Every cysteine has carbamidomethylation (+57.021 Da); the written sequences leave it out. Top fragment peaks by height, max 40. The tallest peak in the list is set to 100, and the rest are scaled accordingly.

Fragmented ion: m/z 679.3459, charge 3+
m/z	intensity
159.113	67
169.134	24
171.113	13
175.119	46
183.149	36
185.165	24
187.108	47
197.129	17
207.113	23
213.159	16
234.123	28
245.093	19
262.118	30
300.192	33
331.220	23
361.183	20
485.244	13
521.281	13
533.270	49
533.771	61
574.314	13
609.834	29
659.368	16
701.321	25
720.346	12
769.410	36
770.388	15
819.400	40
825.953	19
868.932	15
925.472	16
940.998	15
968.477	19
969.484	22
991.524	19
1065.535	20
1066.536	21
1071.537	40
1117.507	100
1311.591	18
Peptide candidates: {"SVLVVNIGHPGENPWFDR": "90%"}
Mods: none | Chemical formula: C93H138N26O26 | Monoisotopic mass: 2035.0276 Da | Explained intensity: 35% | Bond coverage: 7 of 17 | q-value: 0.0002 | Precursor neutral mass: 2035.016 Da | Order not shown by the fragments: S1-V2, V5-I7, G8-H9, P10-N13, P14-D17
Peak identities: 159.11 = a2, 175.12 = y1, 187.11 = b2, 300.19 = b3, 720.35 = y5, 819.40 = y14++, 868.93 = y15++, 925.47 = y16++, 1117.51 = y9, 1311.59 = y11

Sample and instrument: The sample under study is from Frankia alni ACN14a. Recorded for this sample: strain: ACN14a. Proteins were digested with trypsin. The peptides were measured on Q Exactive.